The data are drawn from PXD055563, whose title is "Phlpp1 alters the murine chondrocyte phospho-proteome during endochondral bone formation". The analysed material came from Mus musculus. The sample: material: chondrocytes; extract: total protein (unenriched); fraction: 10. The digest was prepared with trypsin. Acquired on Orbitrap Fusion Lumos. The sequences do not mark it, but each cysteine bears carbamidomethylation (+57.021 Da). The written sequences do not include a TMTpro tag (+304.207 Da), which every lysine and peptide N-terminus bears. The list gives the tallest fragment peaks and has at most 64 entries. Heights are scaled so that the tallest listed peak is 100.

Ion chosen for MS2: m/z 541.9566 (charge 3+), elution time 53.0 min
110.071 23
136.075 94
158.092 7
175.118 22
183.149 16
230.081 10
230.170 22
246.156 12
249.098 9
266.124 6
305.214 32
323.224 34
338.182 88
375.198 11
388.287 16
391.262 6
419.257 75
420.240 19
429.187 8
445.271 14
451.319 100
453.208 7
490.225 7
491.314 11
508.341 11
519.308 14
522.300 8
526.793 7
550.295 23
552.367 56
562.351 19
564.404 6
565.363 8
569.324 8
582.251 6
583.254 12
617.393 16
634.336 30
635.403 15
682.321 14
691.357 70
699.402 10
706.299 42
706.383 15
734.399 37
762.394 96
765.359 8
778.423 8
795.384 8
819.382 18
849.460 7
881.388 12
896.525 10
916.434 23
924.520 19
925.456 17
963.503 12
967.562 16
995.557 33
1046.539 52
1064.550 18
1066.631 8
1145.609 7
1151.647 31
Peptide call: DVDGAYM[Oxidation]TK
Certainty: confident, 99%
Modified residues: oxidation on M7; Calculated monoisotopic mass: 1622.8471 Da; Matched intensity: 41%; Cleavages seen: 8 of 8; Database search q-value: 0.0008; Protein: Keratin, type II cytoskeletal 1 (KRT1, P04264); Residues: 290-298; Protein's organism: Homo sapiens
Fragment ions:
- 136.075: Y immonium
- 305.214: tag ion
- 420.240: b1
- 451.319: y1
- 491.314: a2
- 519.308: b2
- 552.367: y2
- 634.336: b3
- 635.403: y3-CH4SO
- 691.357: b4
- 699.402: y3
- 734.399: a5
- 762.394: b5
- 925.456: b6